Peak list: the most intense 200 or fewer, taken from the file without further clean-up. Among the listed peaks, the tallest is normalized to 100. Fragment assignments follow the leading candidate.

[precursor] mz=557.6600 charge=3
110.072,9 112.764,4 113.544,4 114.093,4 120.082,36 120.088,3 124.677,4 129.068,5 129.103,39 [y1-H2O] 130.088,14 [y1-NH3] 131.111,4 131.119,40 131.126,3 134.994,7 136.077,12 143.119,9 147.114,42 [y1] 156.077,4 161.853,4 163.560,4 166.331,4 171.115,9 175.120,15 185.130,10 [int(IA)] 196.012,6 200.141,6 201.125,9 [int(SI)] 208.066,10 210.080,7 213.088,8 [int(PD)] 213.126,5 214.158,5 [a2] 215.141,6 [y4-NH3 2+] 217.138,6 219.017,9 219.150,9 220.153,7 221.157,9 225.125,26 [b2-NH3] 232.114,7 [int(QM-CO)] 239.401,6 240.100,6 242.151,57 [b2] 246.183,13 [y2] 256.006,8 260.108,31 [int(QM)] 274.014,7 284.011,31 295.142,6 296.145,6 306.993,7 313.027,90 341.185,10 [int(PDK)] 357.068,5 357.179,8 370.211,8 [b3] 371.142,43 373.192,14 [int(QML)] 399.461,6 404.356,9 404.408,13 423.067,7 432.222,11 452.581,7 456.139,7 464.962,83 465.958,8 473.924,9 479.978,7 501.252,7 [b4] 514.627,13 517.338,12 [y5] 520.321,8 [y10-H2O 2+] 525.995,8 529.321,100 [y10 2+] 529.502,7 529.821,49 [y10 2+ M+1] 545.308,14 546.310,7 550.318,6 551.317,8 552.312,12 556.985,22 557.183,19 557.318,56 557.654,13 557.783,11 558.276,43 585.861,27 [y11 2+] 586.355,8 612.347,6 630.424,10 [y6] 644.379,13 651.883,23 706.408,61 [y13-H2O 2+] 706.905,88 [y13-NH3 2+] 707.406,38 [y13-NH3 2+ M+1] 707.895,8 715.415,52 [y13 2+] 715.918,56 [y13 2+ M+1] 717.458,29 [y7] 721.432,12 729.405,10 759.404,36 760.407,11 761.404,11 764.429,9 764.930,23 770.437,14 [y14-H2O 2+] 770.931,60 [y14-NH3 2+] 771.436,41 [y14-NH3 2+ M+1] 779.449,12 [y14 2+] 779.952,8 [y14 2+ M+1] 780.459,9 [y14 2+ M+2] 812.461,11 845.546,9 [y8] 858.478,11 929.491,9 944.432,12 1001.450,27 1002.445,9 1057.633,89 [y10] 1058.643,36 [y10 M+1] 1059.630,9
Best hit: IQQMLPDKSIASLVK - almost certain
Modifications: none
Calculated monoisotopic mass: 1669.9437 Da
Explained intensity: 49%
Bonds covered: 11 of 14
Source protein: REST corepressor 1 (RCOR1, Q9UKL0)
Taxon: Homo sapiens
Precursor neutral mass: 1669.958 Da

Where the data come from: The biological material was derived from Homo sapiens. The enzyme used for digestion was trypsin. The peptide ions were fragmented by HCD.